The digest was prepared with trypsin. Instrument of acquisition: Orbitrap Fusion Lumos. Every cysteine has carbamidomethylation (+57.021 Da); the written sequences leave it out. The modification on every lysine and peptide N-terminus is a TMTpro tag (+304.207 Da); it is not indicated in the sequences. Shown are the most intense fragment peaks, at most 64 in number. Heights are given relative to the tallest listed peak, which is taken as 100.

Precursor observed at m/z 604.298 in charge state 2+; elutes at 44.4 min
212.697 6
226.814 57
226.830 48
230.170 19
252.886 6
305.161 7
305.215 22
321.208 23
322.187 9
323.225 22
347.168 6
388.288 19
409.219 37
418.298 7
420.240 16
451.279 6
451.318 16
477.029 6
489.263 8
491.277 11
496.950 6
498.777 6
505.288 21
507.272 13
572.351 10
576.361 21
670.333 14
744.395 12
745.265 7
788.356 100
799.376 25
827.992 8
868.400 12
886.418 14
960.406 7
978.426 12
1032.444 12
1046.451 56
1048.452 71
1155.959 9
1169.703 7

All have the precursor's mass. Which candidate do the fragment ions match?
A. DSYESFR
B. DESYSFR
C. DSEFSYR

A

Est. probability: 98%
Assigned peaks: y2 (322.187); y3 (409.219); y6 (788.356); b1 (420.240); b2 (507.272); b3 (670.333); b4 (799.376); b5 (886.418); y2-NH3 (305.161); b2-H2O (489.263); b5-H2O (868.400); cleaved tag (305.215)